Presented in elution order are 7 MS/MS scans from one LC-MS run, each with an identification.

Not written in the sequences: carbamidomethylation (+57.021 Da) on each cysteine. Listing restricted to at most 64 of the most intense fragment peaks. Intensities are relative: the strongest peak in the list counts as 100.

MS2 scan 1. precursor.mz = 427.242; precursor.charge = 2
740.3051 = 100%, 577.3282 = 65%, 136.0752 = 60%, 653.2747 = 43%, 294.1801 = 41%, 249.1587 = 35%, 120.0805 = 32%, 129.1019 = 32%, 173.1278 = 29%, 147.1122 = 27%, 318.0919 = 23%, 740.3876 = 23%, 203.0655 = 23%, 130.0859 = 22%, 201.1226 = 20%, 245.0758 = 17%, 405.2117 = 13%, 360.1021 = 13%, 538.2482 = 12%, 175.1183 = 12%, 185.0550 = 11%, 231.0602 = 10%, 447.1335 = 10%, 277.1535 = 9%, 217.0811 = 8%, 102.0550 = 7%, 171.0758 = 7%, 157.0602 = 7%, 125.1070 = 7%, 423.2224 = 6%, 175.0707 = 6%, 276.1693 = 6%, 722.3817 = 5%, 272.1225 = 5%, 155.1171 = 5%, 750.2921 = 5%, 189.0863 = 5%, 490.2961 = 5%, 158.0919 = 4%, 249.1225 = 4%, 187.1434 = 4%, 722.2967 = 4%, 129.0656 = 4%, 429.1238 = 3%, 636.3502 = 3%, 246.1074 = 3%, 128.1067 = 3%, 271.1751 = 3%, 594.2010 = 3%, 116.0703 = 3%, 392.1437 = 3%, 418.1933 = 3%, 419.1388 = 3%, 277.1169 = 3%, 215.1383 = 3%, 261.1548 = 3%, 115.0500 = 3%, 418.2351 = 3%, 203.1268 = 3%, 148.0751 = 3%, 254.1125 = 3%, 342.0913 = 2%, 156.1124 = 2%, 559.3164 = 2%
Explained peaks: 175.12 is y1 +R, 490.30 is y4 +TTL, 577.33 is y5 +S, 740.39 is y6 +Y, 277.15 is b2 +IY, 158.09 is y1-NH3, 271.18 is y2-NH3, 559.32 is y5-H2O, 722.38 is y6-H2O, 249.16 is a2, 418.24 is prec-H2O^2, 136.08 is imm Y
Best hit: IYSTTLR, secure, 98%
Explained intensity: 27% | Protein's organism: Brugia malayi | Neutral mass: 852.469 Da
Likely also present: LSDDEFK, 2+, precursor 427.20. Ions: 147.11 is y1, 201.12 is b2, 294.18 is y2, 423.22 is y3, 538.25 is y4, 653.27 is y5, 740.31 is y6

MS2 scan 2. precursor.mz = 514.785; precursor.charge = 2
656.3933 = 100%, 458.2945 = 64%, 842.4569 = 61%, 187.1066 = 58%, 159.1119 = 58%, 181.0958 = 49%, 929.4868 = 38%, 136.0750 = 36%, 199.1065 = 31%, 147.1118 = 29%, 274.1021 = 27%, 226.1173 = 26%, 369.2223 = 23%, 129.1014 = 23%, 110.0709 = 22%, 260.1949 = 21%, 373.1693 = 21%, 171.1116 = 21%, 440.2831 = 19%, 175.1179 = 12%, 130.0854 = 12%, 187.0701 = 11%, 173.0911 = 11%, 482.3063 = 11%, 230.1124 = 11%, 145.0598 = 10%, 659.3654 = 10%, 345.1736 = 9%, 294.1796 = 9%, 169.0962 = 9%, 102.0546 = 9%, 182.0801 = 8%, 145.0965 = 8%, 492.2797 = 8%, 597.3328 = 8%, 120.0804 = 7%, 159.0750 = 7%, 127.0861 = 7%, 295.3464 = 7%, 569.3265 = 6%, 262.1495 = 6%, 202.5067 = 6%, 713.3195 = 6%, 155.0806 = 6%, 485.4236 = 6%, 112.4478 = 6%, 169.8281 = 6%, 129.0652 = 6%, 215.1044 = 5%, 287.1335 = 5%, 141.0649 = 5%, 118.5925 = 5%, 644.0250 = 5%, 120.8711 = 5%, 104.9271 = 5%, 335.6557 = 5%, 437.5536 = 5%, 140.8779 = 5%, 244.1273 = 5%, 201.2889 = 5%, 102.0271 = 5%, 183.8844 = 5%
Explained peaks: 147.11 is y1 +K, 260.19 is y2 +L, 458.29 is y4 +PT, 656.39 is y6 +PT, 842.46 is y8 +GE, 929.49 is y9 +S, 187.11 is b2 +VS, 244.13 is b3 +G, 373.17 is b4 +E, 129.10 is y1-H2O, 130.09 is y1-NH3, 440.28 is y4-H2O, 169.10 is b2-H2O, 226.12 is b3-H2O, 159.11 is a2, 345.17 is a4, 145.06 is int. SG, 159.08 is int. GE-CO, 171.11 is int. PT-CO, 181.10 is int. PT-H2O, 187.07 is int. GE, 199.11 is int. PT, 274.10 is int. SGE, 102.05 is imm E
Best hit: VSGEPTPTLK, secure, 99%
Explained intensity: 69% | Neutral mass: 1027.555 Da

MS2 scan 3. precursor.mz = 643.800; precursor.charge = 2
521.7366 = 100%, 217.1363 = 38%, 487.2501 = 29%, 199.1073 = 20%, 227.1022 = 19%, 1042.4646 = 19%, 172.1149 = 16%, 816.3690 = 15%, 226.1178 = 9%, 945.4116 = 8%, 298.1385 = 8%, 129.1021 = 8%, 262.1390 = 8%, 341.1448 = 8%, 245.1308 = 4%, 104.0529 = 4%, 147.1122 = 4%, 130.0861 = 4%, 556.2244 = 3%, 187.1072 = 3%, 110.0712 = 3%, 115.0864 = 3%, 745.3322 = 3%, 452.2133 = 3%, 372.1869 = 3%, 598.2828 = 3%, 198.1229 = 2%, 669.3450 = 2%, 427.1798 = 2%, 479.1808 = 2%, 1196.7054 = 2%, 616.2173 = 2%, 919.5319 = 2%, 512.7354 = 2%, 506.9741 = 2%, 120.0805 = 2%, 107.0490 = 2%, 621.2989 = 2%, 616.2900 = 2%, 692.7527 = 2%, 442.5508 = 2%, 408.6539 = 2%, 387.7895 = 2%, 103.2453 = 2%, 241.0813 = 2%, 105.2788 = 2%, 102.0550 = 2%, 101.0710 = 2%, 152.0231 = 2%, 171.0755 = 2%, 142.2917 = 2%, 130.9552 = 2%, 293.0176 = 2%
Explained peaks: 147.11 is y1 +K, 262.14 is y2 +D, 487.25 is y4 +PQ, 616.29 is y5 +E, 745.33 is y6 +E, 816.37 is y7 +A, 945.41 is y8 +E, 1042.46 is y9 +P, 521.74 is y9^2, 245.13 is b2 +ML, 129.10 is y1-H2O, 130.09 is y1-NH3, 372.19 is y3-H2O, 598.28 is y5-H2O, 512.74 is y9-H2O^2, 217.14 is a2, 198.12 is int. PQ-CO, 199.11 is int. PE-CO, 226.12 is int. PQ, 227.10 is int. PE, 298.14 is int. PEA, 341.14 is int. PQD, 427.18 is int. PEAE, 556.22 is int. PEAEE, 101.07 is imm Q, 102.06 is imm E, 104.05 is imm M
Best hit: MLPEAEEPQDK, secure, 99%
Explained intensity: 83% | Protein's organism: Brugia malayi | Neutral mass: 1285.585 Da

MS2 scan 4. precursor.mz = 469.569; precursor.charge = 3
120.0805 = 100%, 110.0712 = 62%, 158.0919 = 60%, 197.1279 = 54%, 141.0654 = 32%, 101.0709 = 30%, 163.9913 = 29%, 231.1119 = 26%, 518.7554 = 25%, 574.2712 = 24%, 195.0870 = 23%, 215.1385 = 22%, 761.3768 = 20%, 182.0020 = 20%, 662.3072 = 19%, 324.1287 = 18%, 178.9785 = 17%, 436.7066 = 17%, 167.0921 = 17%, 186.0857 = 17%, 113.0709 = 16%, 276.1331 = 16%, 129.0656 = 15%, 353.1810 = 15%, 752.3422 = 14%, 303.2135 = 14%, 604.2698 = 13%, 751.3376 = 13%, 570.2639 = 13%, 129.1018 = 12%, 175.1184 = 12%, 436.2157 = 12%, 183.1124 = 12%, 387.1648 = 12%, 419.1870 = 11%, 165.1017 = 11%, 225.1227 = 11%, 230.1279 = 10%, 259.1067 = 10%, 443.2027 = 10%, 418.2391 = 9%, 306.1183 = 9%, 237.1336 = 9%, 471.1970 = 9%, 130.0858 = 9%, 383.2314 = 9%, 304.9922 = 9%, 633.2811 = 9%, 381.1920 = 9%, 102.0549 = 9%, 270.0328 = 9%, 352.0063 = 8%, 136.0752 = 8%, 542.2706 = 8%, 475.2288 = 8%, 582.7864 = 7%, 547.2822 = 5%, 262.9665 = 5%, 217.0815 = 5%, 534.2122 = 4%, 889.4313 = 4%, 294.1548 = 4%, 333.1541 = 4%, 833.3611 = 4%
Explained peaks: 303.21 is y2 +RK, 418.24 is y3 +D, 547.28 is y4 +E, 662.31 is y5 +D, 761.38 is y6 +V, 381.19 is y6^2, 889.43 is y7 +Q, 518.76 is y8^2 +F, 582.79 is y9^2 +Q, 129.10 is y1-H2O, 130.09 is y1-NH3, 436.22 is y7-H2O^2, 436.71 is y7-NH3^2, 574.27 is y9-NH3^2, 225.12 is b2-H2O, 353.18 is b3-H2O, 102.05 is a1, 215.14 is a2, 101.07 is imm Q, 120.08 is imm F
Best hit: ELQFQVDEDRK, secure, 99%
Explained intensity: 35% | Neutral mass: 1405.685 Da

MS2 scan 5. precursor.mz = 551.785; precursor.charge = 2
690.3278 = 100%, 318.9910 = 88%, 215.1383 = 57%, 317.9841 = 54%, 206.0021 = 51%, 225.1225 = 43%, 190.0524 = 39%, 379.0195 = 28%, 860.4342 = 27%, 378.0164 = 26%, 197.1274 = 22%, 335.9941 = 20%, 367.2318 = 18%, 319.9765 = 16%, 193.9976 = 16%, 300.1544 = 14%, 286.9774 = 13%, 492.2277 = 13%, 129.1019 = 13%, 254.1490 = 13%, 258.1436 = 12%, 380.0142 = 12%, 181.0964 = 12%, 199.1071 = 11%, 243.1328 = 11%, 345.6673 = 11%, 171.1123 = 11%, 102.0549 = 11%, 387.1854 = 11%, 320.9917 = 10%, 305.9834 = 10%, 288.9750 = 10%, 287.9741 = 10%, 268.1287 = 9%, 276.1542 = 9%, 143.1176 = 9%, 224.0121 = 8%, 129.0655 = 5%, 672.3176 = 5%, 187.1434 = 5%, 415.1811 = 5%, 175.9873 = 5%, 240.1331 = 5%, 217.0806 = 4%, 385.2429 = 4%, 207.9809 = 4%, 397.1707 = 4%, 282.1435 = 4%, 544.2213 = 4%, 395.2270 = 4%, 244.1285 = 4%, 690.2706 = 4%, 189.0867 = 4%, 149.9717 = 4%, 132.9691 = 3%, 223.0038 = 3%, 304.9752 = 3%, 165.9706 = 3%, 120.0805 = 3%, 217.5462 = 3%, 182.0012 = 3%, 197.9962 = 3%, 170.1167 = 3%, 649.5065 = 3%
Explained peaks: 276.15 is y2 +EK, 492.23 is y4 +SE, 690.33 is y6 +PT, 345.67 is y6^2, 860.43 is y8 +GL, 243.13 is b2 +EL, 300.15 is b3 +G, 129.10 is y1-H2O, 258.14 is y2-H2O, 387.19 is y3-H2O, 672.32 is y6-H2O, 225.12 is b2-H2O, 282.14 is b3-H2O, 395.23 is b4-H2O, 102.05 is a1, 215.14 is a2, 415.18 is int. PTSE, 544.22 is int. PTSEE
Best hit: ELGLPTSEEK, secure, 99%
Explained intensity: 37% | Neutral mass: 1101.555 Da

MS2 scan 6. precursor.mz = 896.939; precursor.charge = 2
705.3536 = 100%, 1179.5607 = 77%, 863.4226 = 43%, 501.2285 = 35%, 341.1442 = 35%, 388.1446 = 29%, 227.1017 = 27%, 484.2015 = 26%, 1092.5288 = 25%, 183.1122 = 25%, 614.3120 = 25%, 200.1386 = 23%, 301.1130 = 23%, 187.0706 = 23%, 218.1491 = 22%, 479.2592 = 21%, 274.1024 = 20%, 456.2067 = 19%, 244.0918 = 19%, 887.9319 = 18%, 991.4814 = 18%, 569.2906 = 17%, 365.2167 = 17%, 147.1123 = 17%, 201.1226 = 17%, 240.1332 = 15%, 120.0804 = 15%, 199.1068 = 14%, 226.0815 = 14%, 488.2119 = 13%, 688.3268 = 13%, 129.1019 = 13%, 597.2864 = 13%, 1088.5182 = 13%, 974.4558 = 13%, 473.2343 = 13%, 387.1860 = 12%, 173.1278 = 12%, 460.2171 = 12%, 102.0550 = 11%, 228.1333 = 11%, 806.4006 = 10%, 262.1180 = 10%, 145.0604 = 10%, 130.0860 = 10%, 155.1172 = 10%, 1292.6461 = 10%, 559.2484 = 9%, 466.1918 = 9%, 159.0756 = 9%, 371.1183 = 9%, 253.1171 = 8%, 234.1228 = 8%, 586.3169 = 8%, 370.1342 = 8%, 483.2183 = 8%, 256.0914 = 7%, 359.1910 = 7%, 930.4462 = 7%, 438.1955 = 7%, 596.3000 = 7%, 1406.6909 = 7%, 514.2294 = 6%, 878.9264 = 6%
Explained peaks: 147.11 is y1 +K, 218.15 is y2 +A, 365.22 is y3 +F, 479.26 is y4 +N, 705.35 is y6 +PE, 806.40 is y7 +T, 863.42 is y8 +G, 991.48 is y9 +Q, 1092.53 is y10 +T, 1179.56 is y11 +S, 1292.65 is y12 +I, 1406.69 is y13 +N, 201.12 is b2 +IS, 387.19 is b4 +GE, 501.23 is b5 +N, 614.31 is b6 +I, 930.45 is b9 +STQ, 1088.52 is b11 +GT, 129.10 is y1-H2O, 130.09 is y1-NH3, 200.14 is y2-H2O, 688.33 is y6-NH3, 974.46 is y9-NH3, 183.11 is b2-H2O, 240.13 is b3-H2O, 483.22 is b5-H2O, 484.20 is b5-NH3, 596.30 is b6-H2O, 597.29 is b6-NH3, 173.13 is a2, 359.19 is a4, 473.23 is a5, 586.32 is a6, 887.93 is prec-H2O^2, 145.06 is int. SG, 159.08 is int. GT, 187.07 is int. GE, 199.11 is int. TP, 226.08 is int. EN-H2O, 227.10 is int. PE, 228.13 is int. NI, 234.12 is int. NF-CO, 244.09 is int. EN, 256.09 is int. SGE-H2O, 262.12 is int. NF, 274.10 is int. SGE, 301.11 is int. GEN, 341.14 is int. PEN, 388.14 is int. SGEN, 488.21 is int. PENF, 559.25 is int. PENFA, 102.06 is imm E, 120.08 is imm F
Best hit: ISGENISTQGTPENFAK, secure, 99%
Explained intensity: 90% | Protein's organism: Brugia malayi | Neutral mass: 1791.863 Da

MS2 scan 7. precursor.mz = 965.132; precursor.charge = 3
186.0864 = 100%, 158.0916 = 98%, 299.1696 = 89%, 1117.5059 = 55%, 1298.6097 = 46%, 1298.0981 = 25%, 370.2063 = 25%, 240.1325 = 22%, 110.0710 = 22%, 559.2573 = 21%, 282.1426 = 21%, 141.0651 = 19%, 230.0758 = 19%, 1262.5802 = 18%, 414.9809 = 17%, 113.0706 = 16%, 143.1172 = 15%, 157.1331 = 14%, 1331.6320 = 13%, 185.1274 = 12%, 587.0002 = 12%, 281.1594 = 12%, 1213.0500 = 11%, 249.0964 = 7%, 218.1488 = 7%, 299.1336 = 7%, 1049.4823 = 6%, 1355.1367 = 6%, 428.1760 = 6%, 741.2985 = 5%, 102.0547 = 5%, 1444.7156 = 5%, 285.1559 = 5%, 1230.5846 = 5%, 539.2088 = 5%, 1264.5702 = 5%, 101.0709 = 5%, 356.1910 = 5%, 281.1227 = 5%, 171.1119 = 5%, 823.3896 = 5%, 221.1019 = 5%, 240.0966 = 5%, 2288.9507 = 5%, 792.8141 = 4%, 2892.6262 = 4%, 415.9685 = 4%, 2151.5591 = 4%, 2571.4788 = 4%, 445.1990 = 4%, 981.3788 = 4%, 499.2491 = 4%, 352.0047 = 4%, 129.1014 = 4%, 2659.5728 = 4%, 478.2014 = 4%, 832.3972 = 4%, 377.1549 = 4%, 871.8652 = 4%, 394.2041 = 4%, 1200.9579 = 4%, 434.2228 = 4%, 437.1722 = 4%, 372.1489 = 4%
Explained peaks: 218.15 is y2 +AK, 434.22 is y4 +SE, 1117.51 is y10, 559.26 is y10^2, 1230.58 is y11 +L, 1331.63 is y12 +T, 1444.72 is y13 +I, 1213.05 is y21^2, 1262.58 is y22^2 +V, 1298.10 is y23^2 +A, 186.09 is b2 +NA, 299.17 is b3 +I, 370.21 is b4 +A, 832.40 is b15^2, 129.10 is y1-H2O, 281.16 is b3-H2O, 282.14 is b3-NH3, 823.39 is b15-H2O^2, 158.09 is a2, 143.12 is int. AV-CO, 157.13 is int. AI-CO, 171.11 is int. AV, 185.13 is int. AI, 230.08 is int. DN, 281.12 is int. PSN-H2O, 299.13 is int. PSN, 372.15 is int. NEQ, 428.18 is int. PSNE, 101.07 is imm Q, 102.05 is imm E, 110.07 is imm H, 1298.61 is y23^2 M+1
Best hit: NAIAVDNVEEQHEITLPSNEQQSEAK, probable, 90%
Explained intensity: 77% | Neutral mass: 2892.374 Da

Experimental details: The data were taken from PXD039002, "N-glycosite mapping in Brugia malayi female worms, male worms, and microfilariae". The sample is from Brugia malayi. Sample conditions: material: whole worms; time: adult female; treatment: PNGase F deglycosylation in 18O water; extract: total tryptic peptides (no enrichment). The peptides come from proteins digested with trypsin. Instrument: Q Exactive; fragmentation: HCD.